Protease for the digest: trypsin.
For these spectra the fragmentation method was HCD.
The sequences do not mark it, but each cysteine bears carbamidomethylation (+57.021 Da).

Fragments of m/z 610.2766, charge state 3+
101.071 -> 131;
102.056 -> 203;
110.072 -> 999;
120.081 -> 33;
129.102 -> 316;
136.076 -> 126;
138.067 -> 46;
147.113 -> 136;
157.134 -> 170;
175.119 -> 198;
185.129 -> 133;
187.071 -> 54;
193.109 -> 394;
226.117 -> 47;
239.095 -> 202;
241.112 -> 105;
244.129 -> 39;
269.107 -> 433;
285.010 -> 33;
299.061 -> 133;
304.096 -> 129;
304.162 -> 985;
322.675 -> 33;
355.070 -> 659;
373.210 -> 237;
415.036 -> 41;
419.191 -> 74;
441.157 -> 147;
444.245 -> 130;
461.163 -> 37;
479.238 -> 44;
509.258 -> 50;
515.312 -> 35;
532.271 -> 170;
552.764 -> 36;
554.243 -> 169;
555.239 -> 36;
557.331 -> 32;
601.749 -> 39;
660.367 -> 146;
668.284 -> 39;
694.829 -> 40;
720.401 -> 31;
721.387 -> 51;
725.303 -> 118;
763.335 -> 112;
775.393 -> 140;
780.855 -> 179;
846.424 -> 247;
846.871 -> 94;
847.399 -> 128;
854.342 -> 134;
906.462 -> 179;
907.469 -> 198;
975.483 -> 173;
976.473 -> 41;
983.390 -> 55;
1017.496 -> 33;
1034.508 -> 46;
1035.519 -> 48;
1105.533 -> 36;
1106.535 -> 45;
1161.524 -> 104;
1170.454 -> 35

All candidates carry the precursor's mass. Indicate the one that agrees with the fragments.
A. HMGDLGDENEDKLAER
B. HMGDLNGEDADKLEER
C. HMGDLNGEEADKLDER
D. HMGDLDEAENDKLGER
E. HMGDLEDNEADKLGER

Answer: C, HMGDLNGEEADKLDER.

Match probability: 99%
Fragment assignments:
* 102.06 = immonium E
* 110.07 = immonium H
* 175.12 = y1
* 187.07 = internal GE
* 241.11 = a2
* 244.13 = internal DK
* 269.11 = b2
* 304.10 = internal MGD
* 304.16 = y2
* 419.19 = y3
* 441.16 = b4
* 479.24 = y8-H2O++
* 532.27 = y4
* 552.76 = y9++
* 554.24 = b5
* 660.37 = y5
* 668.28 = b6
* 694.83 = y12++
* 725.30 = b7
* 763.34 = b14++
* 775.39 = y6
* 780.86 = y14++
* 846.42 = y7
* 854.34 = b8
* 975.48 = y8
* 983.39 = b9
* 1161.52 = y10